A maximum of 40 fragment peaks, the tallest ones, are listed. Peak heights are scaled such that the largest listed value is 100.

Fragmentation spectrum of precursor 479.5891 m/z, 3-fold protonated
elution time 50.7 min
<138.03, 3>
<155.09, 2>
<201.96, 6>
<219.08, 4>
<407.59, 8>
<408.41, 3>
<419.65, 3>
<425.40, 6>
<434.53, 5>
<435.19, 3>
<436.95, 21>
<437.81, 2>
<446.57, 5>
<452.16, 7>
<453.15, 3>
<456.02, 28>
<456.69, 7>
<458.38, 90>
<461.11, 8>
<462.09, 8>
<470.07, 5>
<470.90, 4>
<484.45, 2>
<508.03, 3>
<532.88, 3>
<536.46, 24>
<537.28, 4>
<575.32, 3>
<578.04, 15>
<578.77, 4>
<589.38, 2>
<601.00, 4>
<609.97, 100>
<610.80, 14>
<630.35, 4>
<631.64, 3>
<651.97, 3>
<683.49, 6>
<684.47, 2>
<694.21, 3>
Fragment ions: 219.08 is b2+, 456.02 is y12+++, 508.03 is y9++, 532.88 is b10++, 536.46 is y10++, 589.38 is b11++, 609.97 is y11++, 630.35 is y5+, 683.49 is y12++, 694.21 is b7+
Best hit: AM[Oxidation]M[Oxidation]GAEAIKELLK
Posterior probability: 0.99
Close rivals: none found
Formula: C61H109N15O20S2 | Theoretical neutral mass: 1435.7415 Da | Precursor error: +2.8 ppm | Intensity explained: 41% | Bond coverage: 8 of 12 | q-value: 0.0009 | Measured neutral mass: 1435.745 Da

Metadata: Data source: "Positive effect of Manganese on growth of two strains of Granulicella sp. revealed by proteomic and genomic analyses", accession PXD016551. organism=Granulicella sp. Sample details: strain: WH15; genome: CP042596; material: cells (cytosolic protein extract); time: day 4 of growth; medium: PSYL5 medium. Proteins were subjected to digestion with trypsin. Acquisition details: instrument LTQ Orbitrap Velos, fragmentation CID. Low-resolution MS/MS; allow 0.5 m/z on fragment masses.